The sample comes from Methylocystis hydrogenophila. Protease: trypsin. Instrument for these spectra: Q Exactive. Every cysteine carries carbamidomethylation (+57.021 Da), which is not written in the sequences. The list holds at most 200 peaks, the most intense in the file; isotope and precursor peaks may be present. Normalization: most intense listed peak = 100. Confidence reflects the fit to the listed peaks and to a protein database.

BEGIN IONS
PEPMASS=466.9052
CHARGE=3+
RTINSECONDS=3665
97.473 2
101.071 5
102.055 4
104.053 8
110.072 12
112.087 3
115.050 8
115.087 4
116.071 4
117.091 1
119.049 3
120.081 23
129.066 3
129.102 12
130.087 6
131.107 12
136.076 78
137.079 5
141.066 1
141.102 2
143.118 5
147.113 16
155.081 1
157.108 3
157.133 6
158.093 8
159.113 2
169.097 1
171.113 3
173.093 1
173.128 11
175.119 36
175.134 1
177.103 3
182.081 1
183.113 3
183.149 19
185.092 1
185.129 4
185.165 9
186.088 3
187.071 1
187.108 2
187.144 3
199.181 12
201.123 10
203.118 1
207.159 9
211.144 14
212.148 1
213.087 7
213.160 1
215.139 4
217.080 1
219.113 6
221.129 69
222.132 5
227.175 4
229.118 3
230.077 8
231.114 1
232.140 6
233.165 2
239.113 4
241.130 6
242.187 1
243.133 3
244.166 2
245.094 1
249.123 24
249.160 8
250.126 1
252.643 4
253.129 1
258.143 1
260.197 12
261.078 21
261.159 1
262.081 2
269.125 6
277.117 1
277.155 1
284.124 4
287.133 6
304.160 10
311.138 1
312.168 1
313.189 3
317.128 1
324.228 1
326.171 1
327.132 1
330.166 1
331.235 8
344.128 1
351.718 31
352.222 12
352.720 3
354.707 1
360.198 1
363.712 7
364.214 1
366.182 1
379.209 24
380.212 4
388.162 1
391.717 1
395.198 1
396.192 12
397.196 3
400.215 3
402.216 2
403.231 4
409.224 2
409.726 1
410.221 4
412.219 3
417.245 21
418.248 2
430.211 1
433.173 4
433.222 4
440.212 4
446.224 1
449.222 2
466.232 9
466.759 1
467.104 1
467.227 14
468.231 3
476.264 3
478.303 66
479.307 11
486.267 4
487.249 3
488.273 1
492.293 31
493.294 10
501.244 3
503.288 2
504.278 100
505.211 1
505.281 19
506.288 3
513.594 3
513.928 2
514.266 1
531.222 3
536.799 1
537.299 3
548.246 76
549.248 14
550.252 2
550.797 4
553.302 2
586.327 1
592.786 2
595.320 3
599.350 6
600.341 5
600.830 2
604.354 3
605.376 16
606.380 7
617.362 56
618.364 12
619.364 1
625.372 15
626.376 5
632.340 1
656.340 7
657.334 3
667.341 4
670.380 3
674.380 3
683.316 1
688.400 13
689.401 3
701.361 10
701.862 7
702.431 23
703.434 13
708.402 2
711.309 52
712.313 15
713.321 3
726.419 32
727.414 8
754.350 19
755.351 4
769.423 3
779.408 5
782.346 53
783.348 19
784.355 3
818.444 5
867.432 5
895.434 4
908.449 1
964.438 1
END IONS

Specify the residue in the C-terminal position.
Arginine (R).

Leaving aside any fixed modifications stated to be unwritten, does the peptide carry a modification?
No, nothing to report.

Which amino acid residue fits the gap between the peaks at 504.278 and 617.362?
gap=113.084; residue=leucine or isoleucine (L/I); residue mass=113.084

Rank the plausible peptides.
RFEDYALSLER
Estimated probability: 0.99
Other contenders: n/a

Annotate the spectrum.
ion	m/z
y4	504.278
Y immonium	136.076
b4	548.246
y5	617.362
b6	782.346
b5	711.309
y1	175.119
internal FE-CO	249.123
F immonium	120.081
y3	417.245
b6 isotope	783.348
a6	754.350
y4 isotope	505.281
b5 isotope	712.313
b4 isotope	549.248
y6	688.400
y5 isotope	618.364
internal LS-CO	173.128
y2	304.160
internal LS	201.123
y1-NH3	158.093
internal AL-CO	157.133
y2-NH3	287.133
y5-H2O	599.350
Y immonium isotope	137.079
y5-NH3	600.341
a7	867.432
internal AL	185.129
a6 isotope	755.351
y4-H2O	486.267
internal LE-CO	215.139
E immonium	102.055
b3	433.222
b7	895.434
y4^2+	252.643
R-NH3 immonium	112.087
b5 2nd isotope	713.321
internal LE	243.133
y6 isotope	689.401
y3-NH3	400.215
y1-H2O	157.108
b4-NH3	531.222
b6 2nd isotope	784.355
y4 2nd isotope	506.288
internal LS-H2O	183.113
y4-NH3	487.249
y3 isotope	418.248
b4 2nd isotope	550.252
internal SLE	330.166
internal FE-CO isotope	250.126
y5 2nd isotope	619.364
a5	683.316
internal FE	277.117

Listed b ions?
b3, b4, b5, b6 and b7.

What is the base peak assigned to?
The peak at m/z 504.278 is the ion y4, which here means the last 4 residues (SLER), charge 1+.

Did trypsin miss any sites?
Yes: after R1 (1 in all).

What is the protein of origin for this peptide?
Glycine--tRNA ligase beta subunit (glyS, A0ABX6EF92, Methylocystis rosea), residues 204 to 214.